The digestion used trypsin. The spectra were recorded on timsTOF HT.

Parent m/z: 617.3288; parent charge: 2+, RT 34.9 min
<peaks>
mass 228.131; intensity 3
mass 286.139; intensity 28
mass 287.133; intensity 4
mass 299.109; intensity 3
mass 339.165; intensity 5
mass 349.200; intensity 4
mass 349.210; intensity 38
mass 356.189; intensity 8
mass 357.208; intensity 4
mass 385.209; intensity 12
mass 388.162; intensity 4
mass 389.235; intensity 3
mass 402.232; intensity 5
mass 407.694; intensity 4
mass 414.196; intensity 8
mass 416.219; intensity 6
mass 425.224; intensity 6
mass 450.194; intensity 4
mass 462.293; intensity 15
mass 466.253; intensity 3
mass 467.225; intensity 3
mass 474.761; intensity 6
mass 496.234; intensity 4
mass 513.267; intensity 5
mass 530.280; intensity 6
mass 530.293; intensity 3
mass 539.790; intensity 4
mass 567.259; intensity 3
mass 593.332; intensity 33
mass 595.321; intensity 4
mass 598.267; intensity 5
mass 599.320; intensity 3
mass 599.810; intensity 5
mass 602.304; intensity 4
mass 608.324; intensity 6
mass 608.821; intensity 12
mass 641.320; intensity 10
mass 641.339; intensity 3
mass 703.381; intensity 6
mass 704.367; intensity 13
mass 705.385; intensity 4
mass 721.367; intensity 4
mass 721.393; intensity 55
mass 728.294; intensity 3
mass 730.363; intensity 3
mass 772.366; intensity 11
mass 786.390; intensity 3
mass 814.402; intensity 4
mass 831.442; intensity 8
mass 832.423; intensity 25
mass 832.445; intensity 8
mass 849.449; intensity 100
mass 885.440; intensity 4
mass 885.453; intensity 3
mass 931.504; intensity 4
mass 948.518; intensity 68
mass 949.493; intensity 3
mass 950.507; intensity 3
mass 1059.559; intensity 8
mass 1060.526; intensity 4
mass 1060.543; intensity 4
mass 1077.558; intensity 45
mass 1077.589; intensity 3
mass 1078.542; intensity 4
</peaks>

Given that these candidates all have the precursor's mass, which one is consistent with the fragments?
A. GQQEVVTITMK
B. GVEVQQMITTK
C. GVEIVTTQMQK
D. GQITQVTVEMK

Selected: B, GVEVQQMITTK. Number of matched b and y ions: 2 for A, 15 for B, 4 for C and 0 for D.

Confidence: 0.99
Fragment assignments: 286.14 [b3]; 349.21 [y3]; 385.21 [b4]; 388.16 [QQM internal]; 416.22 [y7-H2O^2]; 425.22 [y7^2]; 462.29 [y4]; 466.25 [y8-NH3^2]; 474.76 [y8^2]; 496.23 [b5-NH3]; 513.27 [b5]; 530.28 [y9-H2O^2]; 593.33 [y5]; 608.32 [precursor-H2O^2]; 608.82 [precursor-NH3^2]; 641.32 [b6]; 703.38 [y6-H2O]; 704.37 [y6-NH3]; 721.39 [y6]; 772.37 [b7]; 831.44 [y7-H2O]; 832.42 [y7-NH3]; 832.45 [y7-H2O 13C]; 849.45 [y7]; 885.45 [b8]; 931.50 [y8-NH3]; 948.52 [y8]; 1059.56 [y9-H2O]; 1060.53 [y9-NH3]; 1077.56 [y9]